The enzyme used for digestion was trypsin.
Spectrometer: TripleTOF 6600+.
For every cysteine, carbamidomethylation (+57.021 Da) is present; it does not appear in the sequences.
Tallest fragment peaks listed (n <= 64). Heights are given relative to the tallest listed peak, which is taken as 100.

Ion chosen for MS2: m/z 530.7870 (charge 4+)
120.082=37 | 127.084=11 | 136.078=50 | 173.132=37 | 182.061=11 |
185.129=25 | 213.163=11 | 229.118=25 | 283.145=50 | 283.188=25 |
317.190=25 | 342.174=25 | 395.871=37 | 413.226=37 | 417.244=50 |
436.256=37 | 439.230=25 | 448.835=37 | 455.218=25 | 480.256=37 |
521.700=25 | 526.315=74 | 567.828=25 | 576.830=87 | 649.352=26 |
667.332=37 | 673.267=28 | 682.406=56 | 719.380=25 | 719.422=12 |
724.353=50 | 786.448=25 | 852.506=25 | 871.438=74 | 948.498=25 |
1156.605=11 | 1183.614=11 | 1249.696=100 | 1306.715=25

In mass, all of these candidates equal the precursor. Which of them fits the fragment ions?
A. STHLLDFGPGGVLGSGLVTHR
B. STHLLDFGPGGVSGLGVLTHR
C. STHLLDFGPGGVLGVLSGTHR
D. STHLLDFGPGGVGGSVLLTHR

STHLLDFGPGGVSGLGVLTHR, candidate B. Match counts for b and y ions: 10 for A, 12 for B, 9 for C and 10 for D.

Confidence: firm, 99%
Annotated peaks:
* 1249.70 = y13
* 576.83 = y12(2+)
* 526.32 = y4
* 871.44 = b8
* 682.41 = y6
* 417.24 = y13(3+)
* 120.08 = F immonium
* 413.23 = y3
* 667.33 = b6
* 649.35 = b20(3+)
* 229.12 = LD internal
* 439.23 = b4
* 567.83 = y12-18(2+)
* 852.51 = y8
* 1306.72 = y14